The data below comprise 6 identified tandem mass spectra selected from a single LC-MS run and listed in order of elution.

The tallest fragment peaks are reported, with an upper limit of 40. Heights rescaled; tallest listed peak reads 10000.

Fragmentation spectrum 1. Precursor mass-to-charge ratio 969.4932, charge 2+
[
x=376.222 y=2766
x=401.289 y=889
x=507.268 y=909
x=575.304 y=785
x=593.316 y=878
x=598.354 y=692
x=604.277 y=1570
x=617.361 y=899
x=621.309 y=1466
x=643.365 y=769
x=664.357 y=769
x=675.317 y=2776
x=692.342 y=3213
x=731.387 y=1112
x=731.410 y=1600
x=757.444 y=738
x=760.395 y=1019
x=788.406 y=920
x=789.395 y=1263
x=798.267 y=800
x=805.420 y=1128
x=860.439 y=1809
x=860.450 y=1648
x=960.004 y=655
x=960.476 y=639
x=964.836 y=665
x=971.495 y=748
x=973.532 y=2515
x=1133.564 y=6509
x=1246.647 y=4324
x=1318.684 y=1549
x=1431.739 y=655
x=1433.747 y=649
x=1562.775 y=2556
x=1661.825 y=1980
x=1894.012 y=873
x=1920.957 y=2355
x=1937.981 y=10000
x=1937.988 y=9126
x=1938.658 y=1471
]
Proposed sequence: LYVMNAIC(cam)LENSEIIR, almost certain
Calculated monoisotopic mass: 1936.9751 Da
Precursor mass error: -1.7 ppm
Matched intensity: 63%
Annotation: 376.222: b(3); 401.289: y(3); 507.268: b(4); 593.316: a(5); 604.277: b(5)-NH3; 617.361: y(5); 621.309: b(5); 675.317: b(6)-NH3; 692.342: b(6); 731.410: y(6); 788.406: b(7)-NH3; 805.420: b(7); 860.450: y(7); 960.476: prec-H2O++; 973.532: y(8); 1133.564: y(9); 1246.647: y(10); 1431.739: y(12); 1562.775: y(13); 1661.825: y(14); 1937.988: prec

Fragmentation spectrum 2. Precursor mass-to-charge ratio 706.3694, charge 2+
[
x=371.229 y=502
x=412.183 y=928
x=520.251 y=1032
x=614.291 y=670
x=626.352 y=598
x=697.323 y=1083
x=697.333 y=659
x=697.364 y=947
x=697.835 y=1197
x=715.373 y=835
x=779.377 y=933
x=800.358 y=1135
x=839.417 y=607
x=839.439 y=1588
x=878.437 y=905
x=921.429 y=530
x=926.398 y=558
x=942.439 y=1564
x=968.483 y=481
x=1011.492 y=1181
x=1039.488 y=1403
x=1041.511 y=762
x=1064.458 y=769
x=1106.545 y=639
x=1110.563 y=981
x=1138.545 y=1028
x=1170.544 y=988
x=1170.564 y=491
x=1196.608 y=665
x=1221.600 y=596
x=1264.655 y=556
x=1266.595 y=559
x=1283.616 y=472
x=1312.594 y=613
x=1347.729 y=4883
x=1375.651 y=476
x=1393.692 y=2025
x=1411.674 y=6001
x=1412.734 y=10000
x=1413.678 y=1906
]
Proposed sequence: KLEVYM(ox)GTLEGR, highly likely
Calculated monoisotopic mass: 1410.7177 Da
Precursor mass error: +4.6 ppm
Matched intensity: 18%
Annotation: 371.229: b(3); 697.364: prec-H2O++; 715.373: y(7)-CH4SO; 779.377: y(7); 878.437: y(8)-CH4SO; 921.429: b(8)-NH3; 942.439: y(8); 1041.511: y(9); 1106.545: y(10)-CH4SO; 1170.544: y(10); 1266.595: y(11)-NH3; 1283.616: y(11)

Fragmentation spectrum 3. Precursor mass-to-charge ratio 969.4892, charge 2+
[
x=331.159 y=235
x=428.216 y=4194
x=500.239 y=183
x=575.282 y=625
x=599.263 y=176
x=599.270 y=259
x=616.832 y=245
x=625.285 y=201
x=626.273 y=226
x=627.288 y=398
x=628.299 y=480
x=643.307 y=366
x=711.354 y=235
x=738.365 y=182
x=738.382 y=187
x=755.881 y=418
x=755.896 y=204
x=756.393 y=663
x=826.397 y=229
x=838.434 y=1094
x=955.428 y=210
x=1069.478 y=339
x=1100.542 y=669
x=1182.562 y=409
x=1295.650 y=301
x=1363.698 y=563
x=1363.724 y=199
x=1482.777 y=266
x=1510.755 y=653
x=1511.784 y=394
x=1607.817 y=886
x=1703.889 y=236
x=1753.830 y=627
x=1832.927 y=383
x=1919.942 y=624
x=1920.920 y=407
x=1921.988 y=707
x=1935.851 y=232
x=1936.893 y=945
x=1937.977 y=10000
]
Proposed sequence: AISEGNALLNENISDSYK, highly likely
Calculated monoisotopic mass: 1936.9378 Da
Precursor mass error: +13.4 ppm
Matched intensity: 13%
Annotation: 599.270: y(5); 626.273: b(7)-NH3; 643.307: b(7); 738.382: b(8)-H2O; 756.393: b(8); 826.397: y(7); 955.428: y(8); 1069.478: y(9); 1182.562: y(10); 1295.650: y(11); 1753.830: y(16)

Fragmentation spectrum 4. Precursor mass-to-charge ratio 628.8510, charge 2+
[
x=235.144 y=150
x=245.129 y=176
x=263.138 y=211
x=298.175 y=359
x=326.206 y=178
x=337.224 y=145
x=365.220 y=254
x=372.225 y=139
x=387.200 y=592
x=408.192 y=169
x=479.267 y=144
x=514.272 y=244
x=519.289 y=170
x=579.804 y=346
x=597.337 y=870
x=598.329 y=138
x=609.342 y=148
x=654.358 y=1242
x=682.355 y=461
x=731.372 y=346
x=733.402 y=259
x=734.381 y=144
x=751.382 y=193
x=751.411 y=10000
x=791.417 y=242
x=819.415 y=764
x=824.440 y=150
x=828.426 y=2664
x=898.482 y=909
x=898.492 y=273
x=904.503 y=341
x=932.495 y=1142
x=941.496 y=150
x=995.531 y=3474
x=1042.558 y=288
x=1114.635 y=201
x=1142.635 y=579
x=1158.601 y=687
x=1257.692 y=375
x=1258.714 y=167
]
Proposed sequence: TLTLPPDFPAGK, highly likely
Calculated monoisotopic mass: 1255.6812 Da
Precursor mass error: +4.9 ppm
Matched intensity: 13%
Annotation: 298.175: b(3)-H2O; 372.225: y(4); 519.289: y(5); 731.372: y(7); 828.426: y(8); 1042.558: y(10)

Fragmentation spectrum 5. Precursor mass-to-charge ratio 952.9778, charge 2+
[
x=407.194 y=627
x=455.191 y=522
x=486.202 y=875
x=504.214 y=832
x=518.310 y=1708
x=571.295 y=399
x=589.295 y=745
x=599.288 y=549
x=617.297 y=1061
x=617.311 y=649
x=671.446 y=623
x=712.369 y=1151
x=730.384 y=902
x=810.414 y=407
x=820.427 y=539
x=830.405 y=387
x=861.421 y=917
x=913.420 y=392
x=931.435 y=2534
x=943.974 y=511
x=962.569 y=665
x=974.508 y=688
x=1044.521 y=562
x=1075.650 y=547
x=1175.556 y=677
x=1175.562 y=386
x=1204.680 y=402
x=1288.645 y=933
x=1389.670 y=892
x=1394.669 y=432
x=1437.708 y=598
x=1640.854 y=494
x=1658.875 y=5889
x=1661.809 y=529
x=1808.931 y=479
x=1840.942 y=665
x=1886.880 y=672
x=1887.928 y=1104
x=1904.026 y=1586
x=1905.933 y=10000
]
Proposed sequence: DMPNNEELYQANLLLK, highly likely
Calculated monoisotopic mass: 1903.9350 Da
Precursor mass error: +3.2 ppm
Matched intensity: 21%
Annotation: 455.191: int PNNE; 671.446: y(6); 943.974: prec-H2O++; 962.569: y(8); 1075.650: y(9); 1640.854: y(14)-H2O; 1658.875: y(14)

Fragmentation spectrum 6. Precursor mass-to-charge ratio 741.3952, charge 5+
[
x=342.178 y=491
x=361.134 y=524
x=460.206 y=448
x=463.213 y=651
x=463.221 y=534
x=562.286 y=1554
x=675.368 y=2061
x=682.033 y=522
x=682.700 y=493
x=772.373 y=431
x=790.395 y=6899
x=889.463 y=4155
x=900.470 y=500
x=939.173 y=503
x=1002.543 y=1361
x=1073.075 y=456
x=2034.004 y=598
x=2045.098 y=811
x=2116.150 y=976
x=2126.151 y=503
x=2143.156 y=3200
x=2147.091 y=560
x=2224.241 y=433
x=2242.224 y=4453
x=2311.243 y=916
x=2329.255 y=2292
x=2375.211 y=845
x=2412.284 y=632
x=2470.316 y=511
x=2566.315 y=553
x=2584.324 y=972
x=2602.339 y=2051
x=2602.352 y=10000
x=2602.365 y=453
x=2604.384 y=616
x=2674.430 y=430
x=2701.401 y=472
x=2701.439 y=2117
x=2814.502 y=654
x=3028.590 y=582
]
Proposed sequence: INNLLSSDKLTIAHIHTGDVVSTGDVLVDLVDNSK, highly likely
Calculated monoisotopic mass: 3701.9476 Da
Precursor mass error: -2.1 ppm
Matched intensity: 75%
Annotation: 342.178: b(3); 361.134: int STGD; 463.213: y(4); 562.286: y(5); 675.368: y(6); 682.033: b(19)+++; 790.395: y(7); 889.463: y(8); 1002.543: y(9); 2143.156: b(20); 2242.224: b(21); 2311.243: b(22)-H2O; 2329.255: b(22); 2412.284: b(23)-H2O; 2470.316: b(24)-NH3; 2584.324: b(25)-H2O; 2602.352: b(25); 2701.401: b(26); 2814.502: b(27); 3028.590: b(29)

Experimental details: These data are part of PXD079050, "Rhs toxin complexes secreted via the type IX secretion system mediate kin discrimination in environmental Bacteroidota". The sample under study is from Chryseobacterium nematophagum. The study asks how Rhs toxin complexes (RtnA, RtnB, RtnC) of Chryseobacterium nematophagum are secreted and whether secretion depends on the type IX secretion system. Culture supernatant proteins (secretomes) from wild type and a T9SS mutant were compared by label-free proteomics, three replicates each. Sample conditions: material: culture supernatant (secreted proteins); time: overnight culture; extract: TCA precipitation. Cleavage enzyme: trypsin. The measurements were made on timsTOF HT.